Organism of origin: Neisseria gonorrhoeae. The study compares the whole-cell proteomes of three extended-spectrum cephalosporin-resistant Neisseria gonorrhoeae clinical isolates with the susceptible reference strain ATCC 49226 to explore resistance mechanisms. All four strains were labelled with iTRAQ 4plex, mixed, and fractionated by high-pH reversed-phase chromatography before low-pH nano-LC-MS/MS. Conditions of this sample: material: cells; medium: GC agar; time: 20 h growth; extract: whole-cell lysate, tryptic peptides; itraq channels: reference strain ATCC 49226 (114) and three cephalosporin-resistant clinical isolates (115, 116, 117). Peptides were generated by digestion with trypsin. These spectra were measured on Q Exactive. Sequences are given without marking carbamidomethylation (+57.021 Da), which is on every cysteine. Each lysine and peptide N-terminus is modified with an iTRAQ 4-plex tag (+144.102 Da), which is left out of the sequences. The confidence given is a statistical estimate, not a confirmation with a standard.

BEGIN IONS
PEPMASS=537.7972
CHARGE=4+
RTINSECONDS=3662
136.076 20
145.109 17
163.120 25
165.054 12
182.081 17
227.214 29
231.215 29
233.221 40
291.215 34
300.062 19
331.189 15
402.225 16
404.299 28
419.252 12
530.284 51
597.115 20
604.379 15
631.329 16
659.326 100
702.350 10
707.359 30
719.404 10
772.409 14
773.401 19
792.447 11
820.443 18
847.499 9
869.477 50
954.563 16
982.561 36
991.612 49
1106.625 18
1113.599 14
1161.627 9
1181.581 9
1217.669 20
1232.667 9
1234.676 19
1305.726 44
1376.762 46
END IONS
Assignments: 145.109 [whole tag] | 291.215 [y1] | 331.189 [b1] | 402.225 [b2] | 404.299 [y2] | 530.284 [b3] | 604.379 [y4] | 631.329 [a4] | 659.326 [b4] | 719.404 [y5] | 772.409 [b5] | 991.612 [y6] | 1106.625 [y7] | 1217.669 [y8-NH3] | 1234.676 [y8] | 1305.726 [y9] | 1376.762 [y10]
Proposed peptide: WAQELAAQDKDAELK - 0.99
Elemental formula: C87[13C]9H154N23[15N]3O29; Calculated mass: 2147.1588 Da; Intensity explained: 52%; Bonds covered: 13 of 14; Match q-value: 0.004; Measured neutral mass: 2147.160 Da; Specificity: one end was not made by the enzyme; Order not shown by the fragments: A12-E13